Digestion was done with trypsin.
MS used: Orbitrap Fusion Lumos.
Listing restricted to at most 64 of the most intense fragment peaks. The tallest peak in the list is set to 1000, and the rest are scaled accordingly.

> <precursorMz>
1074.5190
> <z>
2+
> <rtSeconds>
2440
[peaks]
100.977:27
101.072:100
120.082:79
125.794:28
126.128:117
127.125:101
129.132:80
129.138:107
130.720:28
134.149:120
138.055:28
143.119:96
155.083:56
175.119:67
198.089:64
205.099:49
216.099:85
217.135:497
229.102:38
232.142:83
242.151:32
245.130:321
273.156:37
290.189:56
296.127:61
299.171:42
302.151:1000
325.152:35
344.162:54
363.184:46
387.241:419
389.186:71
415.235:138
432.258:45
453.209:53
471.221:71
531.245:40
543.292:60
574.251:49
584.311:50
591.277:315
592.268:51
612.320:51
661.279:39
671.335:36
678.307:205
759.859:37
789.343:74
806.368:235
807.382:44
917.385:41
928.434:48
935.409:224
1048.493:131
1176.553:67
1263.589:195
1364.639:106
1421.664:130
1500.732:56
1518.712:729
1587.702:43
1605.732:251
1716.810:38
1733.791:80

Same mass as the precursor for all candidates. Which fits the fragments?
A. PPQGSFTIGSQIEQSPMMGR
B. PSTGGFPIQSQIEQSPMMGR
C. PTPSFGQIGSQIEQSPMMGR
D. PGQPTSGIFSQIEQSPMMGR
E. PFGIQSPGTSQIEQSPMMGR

E, that is, PFGIQSPGTSQIEQSPMMGR. Matched b and y ions per candidate: 10 for A, 10 for B, 10 for C, 11 for D and 20 for E.

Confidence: near certain
Assignments: 101.072 = immonium Q, 120.082 = immonium F, 155.083 = int. PG, 175.119 = y1, 198.089 = int. QS-H2O, 205.099 = int. FG, 216.099 = int. QS, 217.135 = a2, 229.102 = int. PM, 232.142 = y2, 242.151 = int. IQ, 245.130 = b2, 299.171 = int. GIQ, 302.151 = b3, 363.184 = y3, 387.241 = a4, 415.235 = b4, 471.221 = int. PGTSQ, 543.292 = b5, 574.251 = y5-NH3, 591.277 = y5, 612.320 = b6-H2O, 661.279 = y6-NH3, 678.307 = y6, 759.859 = y14(2+), 789.343 = y7-NH3, 806.368 = y7, 935.409 = y8, 1048.493 = y9, 1176.553 = y10, 1263.589 = y11, 1364.639 = y12, 1421.664 = y13, 1518.712 = y14, 1605.732 = y15, 1733.791 = y16